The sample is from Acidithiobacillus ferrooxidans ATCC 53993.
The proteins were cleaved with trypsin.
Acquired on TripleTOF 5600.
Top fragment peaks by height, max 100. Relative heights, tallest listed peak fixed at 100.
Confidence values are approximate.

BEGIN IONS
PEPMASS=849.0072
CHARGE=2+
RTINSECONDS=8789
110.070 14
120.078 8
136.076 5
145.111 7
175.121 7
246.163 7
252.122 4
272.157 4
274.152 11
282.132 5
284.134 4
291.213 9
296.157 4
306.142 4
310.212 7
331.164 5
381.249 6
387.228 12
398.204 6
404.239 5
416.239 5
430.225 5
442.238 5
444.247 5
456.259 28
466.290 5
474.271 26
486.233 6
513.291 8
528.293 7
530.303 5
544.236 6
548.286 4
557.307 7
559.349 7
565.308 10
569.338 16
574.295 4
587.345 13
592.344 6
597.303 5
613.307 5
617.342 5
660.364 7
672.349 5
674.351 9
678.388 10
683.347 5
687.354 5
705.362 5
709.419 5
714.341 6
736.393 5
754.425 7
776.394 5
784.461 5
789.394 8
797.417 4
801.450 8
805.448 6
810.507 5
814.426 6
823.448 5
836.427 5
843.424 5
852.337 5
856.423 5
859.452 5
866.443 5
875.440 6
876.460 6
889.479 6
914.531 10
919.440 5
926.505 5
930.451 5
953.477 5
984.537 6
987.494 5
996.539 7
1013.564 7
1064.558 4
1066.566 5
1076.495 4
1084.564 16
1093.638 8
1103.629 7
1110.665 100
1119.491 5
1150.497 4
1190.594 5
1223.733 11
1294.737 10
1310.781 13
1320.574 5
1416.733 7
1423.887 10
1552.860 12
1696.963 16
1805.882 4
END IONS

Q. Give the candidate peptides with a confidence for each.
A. [+144.1021]-ELSIPVIALSQLNR
Chance of being right: 0.99

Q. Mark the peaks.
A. whole tag at 145.111 | y1 at 175.121 | b1 at 274.152 | internal-IPV at 310.212 | internal-PVIA at 381.249 | b3-H2O at 456.259 | b3 at 474.271 | y4 at 530.303 | b4-H2O at 569.338 | b4 at 587.345 | y5 at 617.342 | y7 at 801.450 | y8 at 914.531 | y10-NH3 at 1093.638 | y10 at 1110.665 | y11 at 1223.733 | y12 at 1310.781 | y13 at 1423.887

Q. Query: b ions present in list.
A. b1, b3 and b4.